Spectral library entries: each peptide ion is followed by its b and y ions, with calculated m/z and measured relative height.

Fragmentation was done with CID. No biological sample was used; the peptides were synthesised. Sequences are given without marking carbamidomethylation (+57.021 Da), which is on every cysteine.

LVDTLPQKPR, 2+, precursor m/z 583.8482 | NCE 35
213.160 4 b2
272.172 6 y2
313.193 7 y5++
328.187 7 b3
369.735 1 y6++
400.267 3 y3
420.259 10 y7++
429.234 9 b4
477.772 32 y8++
496.792 4 b9++
527.306 8 y9++
528.325 3 y4
542.318 11 b5
625.378 100 y5
738.462 9 y6
839.510 8 y7
954.537 20 y8
992.578 3 b9

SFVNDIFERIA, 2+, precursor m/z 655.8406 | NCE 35
235.108 7 b2
318.179 1 y5++
334.176 5 b3
359.240 14 y3
448.219 7 b4
488.283 20 y4
489.256 3 y8++
538.790 9 y9++
554.775 100 b9++
563.246 2 b5
611.317 54 b10++
612.325 15 y10++
635.351 29 y5
676.330 15 b6
748.435 7 y6
863.462 1 y7
952.441 6 b8
977.505 7 y8
1076.573 7 y9
1108.542 15 b9

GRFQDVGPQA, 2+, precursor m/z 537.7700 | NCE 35
214.130 2 b2
218.114 2 y2
315.166 18 y3
361.198 2 b3
372.188 71 y4
429.217 6 b8++
471.256 14 y5
489.257 13 b4
493.246 100 b9++
509.259 4 y9++
586.283 11 y6
604.284 13 b5
703.352 85 b6
714.342 2 y7
760.374 27 b7
857.426 2 b8
861.410 3 y8